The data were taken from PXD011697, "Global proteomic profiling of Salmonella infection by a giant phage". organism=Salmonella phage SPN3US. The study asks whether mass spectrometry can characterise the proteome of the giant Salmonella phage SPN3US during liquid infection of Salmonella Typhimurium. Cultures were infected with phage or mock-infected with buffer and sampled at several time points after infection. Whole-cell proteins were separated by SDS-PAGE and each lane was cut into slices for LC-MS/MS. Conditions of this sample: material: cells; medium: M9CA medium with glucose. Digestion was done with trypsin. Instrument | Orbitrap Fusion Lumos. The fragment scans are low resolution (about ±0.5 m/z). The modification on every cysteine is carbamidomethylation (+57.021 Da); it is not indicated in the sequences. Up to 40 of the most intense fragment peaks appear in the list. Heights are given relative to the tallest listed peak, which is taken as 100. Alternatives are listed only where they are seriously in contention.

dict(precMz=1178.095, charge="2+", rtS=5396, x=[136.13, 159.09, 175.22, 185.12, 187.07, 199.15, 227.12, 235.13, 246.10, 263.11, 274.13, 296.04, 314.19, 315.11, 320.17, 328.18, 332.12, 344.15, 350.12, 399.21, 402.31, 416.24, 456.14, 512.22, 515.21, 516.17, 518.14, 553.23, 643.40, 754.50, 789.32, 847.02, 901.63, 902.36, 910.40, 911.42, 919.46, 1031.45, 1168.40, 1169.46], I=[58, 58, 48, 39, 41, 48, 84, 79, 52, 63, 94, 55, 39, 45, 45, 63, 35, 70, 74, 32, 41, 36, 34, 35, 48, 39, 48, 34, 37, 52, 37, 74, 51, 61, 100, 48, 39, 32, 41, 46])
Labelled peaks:
* 175.22 = y1
* 416.24 = y3
* 789.32 = y6
* 1031.45 = y8
* 1168.40 = y9
* 754.50 = y12²⁺
* 910.40 = y15²⁺
* 263.11 = b2
* 350.12 = b3
* 332.12 = b3-H2O
* 518.14 = b4-H2O
* 235.13 = a2
* 159.09 = immonium W
Peptide: YVSWQPSPLEHIEMLEQLR
How sure: firm
Calculated mass: 2354.1729 Da | Share of listed intensity explained: 34% | Backbone bonds with an ion: 9 of 18 | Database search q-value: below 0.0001 | Precursor neutral mass: 2354.175 Da | Residues the ladder does not order: Y1-V2, Q5-S7, P8-E10, I12-E13, M14-E16, Q17-L18